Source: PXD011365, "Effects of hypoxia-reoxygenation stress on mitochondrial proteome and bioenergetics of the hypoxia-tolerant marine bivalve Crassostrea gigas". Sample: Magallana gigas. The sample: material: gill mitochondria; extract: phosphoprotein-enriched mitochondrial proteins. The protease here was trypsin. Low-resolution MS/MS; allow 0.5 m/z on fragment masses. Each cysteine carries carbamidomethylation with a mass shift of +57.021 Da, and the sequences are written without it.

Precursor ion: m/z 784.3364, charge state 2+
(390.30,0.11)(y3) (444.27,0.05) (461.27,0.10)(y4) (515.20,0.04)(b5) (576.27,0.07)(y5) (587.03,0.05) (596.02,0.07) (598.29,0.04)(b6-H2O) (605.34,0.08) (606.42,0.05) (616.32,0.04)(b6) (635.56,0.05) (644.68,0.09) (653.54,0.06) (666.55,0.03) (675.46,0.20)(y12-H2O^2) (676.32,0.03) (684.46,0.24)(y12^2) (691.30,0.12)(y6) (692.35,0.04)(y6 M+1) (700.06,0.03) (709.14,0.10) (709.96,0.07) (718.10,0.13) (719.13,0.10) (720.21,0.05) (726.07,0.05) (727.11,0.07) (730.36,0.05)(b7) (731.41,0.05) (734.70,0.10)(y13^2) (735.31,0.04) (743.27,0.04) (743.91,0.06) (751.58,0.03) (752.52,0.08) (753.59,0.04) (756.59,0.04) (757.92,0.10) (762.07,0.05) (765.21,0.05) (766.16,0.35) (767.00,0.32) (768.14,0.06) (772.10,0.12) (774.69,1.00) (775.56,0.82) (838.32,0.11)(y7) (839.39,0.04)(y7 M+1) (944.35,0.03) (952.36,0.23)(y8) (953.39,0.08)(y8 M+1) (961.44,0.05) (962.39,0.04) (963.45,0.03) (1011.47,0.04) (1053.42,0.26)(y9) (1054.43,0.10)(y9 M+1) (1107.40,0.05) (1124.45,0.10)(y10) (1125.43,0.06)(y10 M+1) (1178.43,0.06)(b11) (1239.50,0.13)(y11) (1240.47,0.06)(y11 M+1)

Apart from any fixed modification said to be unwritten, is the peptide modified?
Yes: oxidation on M8.

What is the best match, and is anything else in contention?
{"VTQDATNM[+15.9949]DDASQR": "99%"}

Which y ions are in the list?
y3, y4, y5, y6, y7, y8, y9, y10, y11, y12 and y13.